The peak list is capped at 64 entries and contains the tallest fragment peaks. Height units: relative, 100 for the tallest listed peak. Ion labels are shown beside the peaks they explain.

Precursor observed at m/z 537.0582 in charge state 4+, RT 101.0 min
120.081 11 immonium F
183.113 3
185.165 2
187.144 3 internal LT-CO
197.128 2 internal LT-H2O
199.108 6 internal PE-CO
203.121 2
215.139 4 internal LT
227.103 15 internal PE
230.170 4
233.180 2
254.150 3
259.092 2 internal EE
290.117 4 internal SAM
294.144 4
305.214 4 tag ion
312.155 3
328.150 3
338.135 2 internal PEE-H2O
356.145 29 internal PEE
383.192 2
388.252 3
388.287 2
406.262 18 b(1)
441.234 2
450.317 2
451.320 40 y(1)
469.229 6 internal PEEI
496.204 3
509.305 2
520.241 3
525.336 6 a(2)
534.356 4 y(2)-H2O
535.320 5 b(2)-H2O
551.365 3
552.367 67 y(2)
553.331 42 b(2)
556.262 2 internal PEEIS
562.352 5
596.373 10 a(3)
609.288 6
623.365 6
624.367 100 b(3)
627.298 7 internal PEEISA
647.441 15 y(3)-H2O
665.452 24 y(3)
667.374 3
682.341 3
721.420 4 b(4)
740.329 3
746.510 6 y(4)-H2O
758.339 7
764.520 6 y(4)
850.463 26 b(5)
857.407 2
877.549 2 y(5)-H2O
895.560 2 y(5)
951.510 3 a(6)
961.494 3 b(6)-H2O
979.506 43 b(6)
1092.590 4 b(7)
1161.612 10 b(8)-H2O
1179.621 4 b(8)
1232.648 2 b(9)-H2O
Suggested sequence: (tmtpro)-TFAPEEISAMVLTK(tmtpro)
Reliability: 99%
Mods: a TMTpro tag on the N-terminus and a TMTpro tag on K14; Calculated mass: 2144.2048 Da; Intensity explained: 87%; Bonds covered: 13 of 13; Precursor neutral mass: 2144.204 Da; Residues whose order the peaks leave open: none

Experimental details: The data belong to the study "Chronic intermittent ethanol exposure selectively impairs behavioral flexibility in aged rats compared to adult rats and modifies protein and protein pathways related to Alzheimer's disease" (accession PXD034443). The biological material was derived from Rattus norvegicus. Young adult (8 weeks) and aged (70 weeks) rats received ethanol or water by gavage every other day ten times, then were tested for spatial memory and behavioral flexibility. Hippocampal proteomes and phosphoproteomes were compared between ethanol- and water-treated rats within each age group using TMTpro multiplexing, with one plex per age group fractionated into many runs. Experimental condition: material: hippocampus; time: young adult (8 weeks old at start); tmt mix: ethanol gavage and water gavage rats; fraction: 9. Protease: trypsin. Instrument used: Q Exactive HF.